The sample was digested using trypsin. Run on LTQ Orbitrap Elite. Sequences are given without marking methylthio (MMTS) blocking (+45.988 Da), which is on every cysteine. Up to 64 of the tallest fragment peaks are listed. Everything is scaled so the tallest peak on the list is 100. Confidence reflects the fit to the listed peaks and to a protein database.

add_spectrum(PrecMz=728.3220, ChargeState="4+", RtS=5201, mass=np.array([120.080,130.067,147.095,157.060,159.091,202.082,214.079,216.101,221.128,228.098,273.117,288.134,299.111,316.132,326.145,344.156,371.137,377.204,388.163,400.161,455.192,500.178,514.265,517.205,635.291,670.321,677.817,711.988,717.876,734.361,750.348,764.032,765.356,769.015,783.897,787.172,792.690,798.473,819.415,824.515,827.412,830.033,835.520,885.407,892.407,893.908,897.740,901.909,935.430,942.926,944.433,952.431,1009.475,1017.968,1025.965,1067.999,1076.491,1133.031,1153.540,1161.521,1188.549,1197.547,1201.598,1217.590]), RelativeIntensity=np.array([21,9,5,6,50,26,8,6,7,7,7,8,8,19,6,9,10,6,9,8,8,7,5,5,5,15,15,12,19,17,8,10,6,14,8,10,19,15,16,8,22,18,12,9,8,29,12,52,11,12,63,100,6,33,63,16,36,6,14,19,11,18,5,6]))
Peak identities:
  120.080 immonium F
  130.067 y2-NH3^2
  159.091 immonium W
  202.082 b2
  216.101 int. NT
  288.134 int. WE-CO
  316.132 int. WE
  344.156 int. AGNT
  371.137 b3-NH3
  377.204 y3
  388.163 b3
  500.178 b4-NH3
  514.265 y4
  517.205 b4
  635.291 y16^3
  677.817 y11^2
  734.361 y12^2
  783.897 y13^2
  827.412 y14^2
  901.909 y15^2
  952.431 y16^2
  1025.965 y17^2
  1076.491 y18^2
  1188.549 y21-H2O^2
  1197.547 y21^2
Candidate peptides: {"SNWEAGNTFTCSVLHEGLH[Oxidation]NHHTEK": 0.40, "SNWEAGNTFTCSVLH[Oxidation]EGLHNHHTEK": 0.20, "SNWEAGNTFTCSVLHEGLHNH[Oxidation]HTEK": 0.10}
These differ only in where the modification sits.